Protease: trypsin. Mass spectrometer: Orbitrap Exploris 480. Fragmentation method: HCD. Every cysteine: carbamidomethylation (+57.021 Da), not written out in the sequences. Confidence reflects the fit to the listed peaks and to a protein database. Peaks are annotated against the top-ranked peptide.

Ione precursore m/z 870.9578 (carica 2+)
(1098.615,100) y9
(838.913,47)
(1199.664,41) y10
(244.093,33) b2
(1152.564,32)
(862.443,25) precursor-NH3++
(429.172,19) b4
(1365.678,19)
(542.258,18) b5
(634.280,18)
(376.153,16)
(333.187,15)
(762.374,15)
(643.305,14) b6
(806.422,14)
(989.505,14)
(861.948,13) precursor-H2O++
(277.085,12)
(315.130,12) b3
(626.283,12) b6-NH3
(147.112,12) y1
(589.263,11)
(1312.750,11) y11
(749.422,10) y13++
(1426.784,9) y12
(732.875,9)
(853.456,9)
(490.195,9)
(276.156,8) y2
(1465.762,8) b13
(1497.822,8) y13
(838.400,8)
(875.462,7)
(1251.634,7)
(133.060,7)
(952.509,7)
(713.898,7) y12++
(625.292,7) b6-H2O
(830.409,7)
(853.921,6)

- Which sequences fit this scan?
  DQANLTPEQNKLLEK
Chance of being right: 99%
Likely interfering peptide: M(ox)EVNVYNIKGEDTGR (2+, m/z 870.91): 277.085 is b2 | 333.187 is y3 | 376.153 is b3 | 490.195 is b4 | 589.263 is b5 | 634.280 is y6 | 762.374 is y7 | 875.462 is y8 | 989.505 is y9 | 1152.564 is y10 | 1251.634 is y11 | 1365.678 is y12